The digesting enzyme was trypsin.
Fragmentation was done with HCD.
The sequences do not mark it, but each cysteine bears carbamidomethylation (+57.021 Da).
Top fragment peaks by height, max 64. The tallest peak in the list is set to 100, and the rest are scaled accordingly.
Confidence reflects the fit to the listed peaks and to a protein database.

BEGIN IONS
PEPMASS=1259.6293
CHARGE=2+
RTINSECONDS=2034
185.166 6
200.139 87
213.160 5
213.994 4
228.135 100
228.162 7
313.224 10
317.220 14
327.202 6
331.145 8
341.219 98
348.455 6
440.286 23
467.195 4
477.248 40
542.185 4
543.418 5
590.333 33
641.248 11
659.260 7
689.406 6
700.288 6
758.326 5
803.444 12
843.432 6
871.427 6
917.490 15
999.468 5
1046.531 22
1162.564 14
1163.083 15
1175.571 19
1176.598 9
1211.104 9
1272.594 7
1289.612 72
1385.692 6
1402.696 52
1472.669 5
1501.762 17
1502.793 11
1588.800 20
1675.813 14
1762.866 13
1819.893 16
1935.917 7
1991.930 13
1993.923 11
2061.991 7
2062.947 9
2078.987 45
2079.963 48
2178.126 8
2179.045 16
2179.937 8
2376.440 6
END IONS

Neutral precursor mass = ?
It comes to 2517.244 Da, via (m/z − 1.00728) × 2.

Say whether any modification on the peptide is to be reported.
No, none.

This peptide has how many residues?
It has 24 residues.

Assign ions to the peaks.
317.220 -> y3 +GIK, 477.248 -> y4 +C, 590.333 -> y5 +I, 689.406 -> y6 +V, 803.444 -> y7 +N, 917.490 -> y8 +N, 1046.531 -> y9 +E, 1175.571 -> y10 +E, 1289.612 -> y11 +N, 1402.696 -> y12 +I, 1501.762 -> y13 +V, 1588.800 -> y14 +S, 1675.813 -> y15 +S, 1762.866 -> y16 +S, 1819.893 -> y17 +G, 1991.930 -> y19 +GD, 2078.987 -> y20 +S, 228.135 -> b2 +NI, 341.219 -> b3 +L, 440.286 -> b4 +V, 843.432 -> b9, 1272.594 -> y11-NH3, 1385.692 -> y12-NH3, 999.468 -> b11-H2O, 200.139 -> a2, 313.224 -> a3, 185.166 -> int LV-CO, 213.160 -> int LV, 327.202 -> int VIN, 331.145 -> int ICG

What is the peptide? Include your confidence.
NILVSGDGSSSVINEENNVICGIK, 99%

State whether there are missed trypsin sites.
No missed sites.